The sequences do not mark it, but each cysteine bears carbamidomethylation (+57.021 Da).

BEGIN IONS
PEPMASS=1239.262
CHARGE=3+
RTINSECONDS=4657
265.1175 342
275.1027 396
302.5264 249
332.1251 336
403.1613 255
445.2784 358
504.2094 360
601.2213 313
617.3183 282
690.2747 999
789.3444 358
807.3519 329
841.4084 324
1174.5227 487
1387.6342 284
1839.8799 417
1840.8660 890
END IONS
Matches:
1. EYGATDAVITGDGGTLLGGQPVQQNVWM(+15.99)SHGDQVAK 60%
Peak assignments: {"b7-H2O+": 690.2747, "y10+": 1174.5227, "y16+": 1839.8799, "b2-H2O+": 275.1027, "b5-H2O+": 504.2094, "b8-H2O+": 789.3444, "y4+": 445.2784, "a2+": 265.1175, "b3-H2O+": 332.1251, "b8+": 807.3519, "y8+": 841.4084, "y12+": 1387.6342, "y6+": 617.3183, "b4-H2O+": 403.1613}

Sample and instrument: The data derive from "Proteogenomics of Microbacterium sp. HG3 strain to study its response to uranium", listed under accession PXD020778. The sample originates from Microbacterium sp. The peptides result from digestion with trypsin. Which instrument? Q Exactive HF.